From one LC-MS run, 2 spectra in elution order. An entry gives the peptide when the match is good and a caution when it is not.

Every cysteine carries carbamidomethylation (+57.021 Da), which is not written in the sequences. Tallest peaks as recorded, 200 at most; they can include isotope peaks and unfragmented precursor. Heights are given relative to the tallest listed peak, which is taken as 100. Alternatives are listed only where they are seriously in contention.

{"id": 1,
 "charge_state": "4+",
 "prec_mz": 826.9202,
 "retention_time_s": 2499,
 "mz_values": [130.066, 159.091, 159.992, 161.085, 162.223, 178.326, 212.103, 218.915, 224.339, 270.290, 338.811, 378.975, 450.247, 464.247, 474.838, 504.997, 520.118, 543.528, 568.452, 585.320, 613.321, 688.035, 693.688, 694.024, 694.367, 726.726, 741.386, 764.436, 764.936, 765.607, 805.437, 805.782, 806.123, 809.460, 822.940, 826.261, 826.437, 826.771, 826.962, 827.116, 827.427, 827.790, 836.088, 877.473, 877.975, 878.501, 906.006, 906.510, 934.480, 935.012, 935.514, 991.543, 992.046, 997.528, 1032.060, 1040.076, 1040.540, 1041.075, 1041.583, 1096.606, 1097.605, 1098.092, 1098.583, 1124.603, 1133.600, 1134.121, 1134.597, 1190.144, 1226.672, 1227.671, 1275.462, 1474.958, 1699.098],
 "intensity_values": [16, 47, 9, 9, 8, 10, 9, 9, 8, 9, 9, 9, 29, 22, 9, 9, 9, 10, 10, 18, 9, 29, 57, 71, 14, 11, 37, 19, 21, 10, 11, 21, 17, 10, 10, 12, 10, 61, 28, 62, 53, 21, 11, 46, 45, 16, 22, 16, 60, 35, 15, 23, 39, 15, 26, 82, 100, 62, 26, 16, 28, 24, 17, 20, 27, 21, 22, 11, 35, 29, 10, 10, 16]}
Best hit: KIDAAQNWLADPNGGPEGEEQIRGALAEARK - about even, 60%; else something unlisted - about even, 40%
Interpreted peaks: 159.091 immonium W | 212.103 internal-GGP | 464.247 b8(2+) | 585.320 y16(3+) | 693.688 y20(3+) | 694.024 y20(3+) 13C | 741.386 b7 | 877.473 y16(2+) | 877.975 y16(2+) 13C | 934.480 y18(2+) | 1040.540 b9

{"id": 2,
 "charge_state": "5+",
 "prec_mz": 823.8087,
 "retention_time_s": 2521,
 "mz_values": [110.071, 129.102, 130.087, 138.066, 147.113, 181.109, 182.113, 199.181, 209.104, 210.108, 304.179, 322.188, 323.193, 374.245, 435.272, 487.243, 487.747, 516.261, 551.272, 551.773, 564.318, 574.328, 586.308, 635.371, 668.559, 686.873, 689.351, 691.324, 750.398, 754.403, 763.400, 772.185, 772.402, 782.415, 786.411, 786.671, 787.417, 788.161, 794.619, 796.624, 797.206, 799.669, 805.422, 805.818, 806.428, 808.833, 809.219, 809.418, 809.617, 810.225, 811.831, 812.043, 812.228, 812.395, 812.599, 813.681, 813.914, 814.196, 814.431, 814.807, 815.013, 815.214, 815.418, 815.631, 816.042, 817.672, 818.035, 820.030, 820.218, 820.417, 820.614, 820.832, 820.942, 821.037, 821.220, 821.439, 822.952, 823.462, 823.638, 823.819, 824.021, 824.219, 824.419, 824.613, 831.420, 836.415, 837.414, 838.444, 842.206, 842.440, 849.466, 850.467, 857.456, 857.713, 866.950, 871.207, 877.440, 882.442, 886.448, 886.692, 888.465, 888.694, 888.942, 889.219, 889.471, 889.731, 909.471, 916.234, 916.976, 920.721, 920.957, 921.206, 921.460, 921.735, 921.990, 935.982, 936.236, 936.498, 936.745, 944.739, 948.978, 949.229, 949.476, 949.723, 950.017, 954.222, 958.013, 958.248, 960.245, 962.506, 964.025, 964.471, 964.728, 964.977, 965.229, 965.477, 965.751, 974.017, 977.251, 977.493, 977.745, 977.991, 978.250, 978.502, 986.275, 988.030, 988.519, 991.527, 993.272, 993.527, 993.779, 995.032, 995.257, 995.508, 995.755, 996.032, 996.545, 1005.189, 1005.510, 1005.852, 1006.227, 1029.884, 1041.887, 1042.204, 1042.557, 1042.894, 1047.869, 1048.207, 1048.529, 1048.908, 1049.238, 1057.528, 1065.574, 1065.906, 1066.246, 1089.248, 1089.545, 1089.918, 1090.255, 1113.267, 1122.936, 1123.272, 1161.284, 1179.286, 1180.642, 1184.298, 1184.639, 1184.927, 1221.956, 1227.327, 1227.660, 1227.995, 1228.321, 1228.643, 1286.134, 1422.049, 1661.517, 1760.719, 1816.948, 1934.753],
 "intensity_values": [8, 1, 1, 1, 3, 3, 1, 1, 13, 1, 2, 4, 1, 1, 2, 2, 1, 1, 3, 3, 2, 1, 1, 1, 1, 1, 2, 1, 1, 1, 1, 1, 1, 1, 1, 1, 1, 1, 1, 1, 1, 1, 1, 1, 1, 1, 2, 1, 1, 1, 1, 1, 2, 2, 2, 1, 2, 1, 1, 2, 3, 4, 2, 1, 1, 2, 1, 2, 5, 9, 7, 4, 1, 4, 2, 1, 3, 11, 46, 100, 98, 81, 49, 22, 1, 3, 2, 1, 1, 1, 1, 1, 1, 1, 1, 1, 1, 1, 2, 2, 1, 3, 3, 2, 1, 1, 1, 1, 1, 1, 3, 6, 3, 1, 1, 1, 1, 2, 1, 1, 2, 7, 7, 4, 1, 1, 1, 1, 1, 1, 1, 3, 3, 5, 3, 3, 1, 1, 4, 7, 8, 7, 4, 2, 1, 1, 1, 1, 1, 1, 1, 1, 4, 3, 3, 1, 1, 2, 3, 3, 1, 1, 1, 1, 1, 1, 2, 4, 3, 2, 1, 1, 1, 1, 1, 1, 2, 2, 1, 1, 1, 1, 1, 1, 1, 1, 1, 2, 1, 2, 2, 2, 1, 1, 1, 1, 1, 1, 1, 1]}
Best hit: HALLEADVAAHQDRIDGITIQARQFQ[Deamidated]DAGHFDAENIK - less likely, 20%; else HALLEADVAAHQDRIDGITIQ[Deamidated]ARQFQDAGHFDAENIK - less likely, 20%; else HALLEADVAAHQDRIDGITIQARQ[Deamidated]FQDAGHFDAENIK - less likely, 15%; else HALLEADVAAHQ[Deamidated]DRIDGITIQARQFQDAGHFDAENIK - less likely, 15%; else something unlisted - less likely, 30%
The peaks do not settle the modification site.
Interpreted peaks for the first candidate: 110.071 immonium H | 129.102 y1-18 | 130.087 y1-17 | 147.113 y1 | 181.109 a2 | 182.113 a2 13C | 209.104 b2 | 210.108 b2 13C | 304.179 b3-18 | 322.188 b3 | 323.193 b3 13C | 374.245 y3 | 435.272 b4 | 487.243 y8(2+) | 487.747 y8(2+) 13C | 551.272 y10(2+) | 551.773 y10(2+) 13C | 564.318 b5 | 574.328 y5 | 689.351 y6 | 820.218 precursor-18(5+) | 820.417 precursor-17(5+) | 820.614 precursor-17(5+) 13C | 823.819 precursor(5+) | 824.021 precursor(5+) 13C | 824.219 precursor(5+) 13C2 | 824.419 precursor(5+) 13C3 | 836.415 y7 | 837.414 y7 13C | 991.527 b10 | 1005.510 b27(3+) | 1005.852 b27(3+) 13C | 1089.545 y29(3+) | 1286.134 y23-17(2+)

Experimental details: The sample comes from Homo sapiens. Digestion protease: trypsin. Dissociation method: HCD.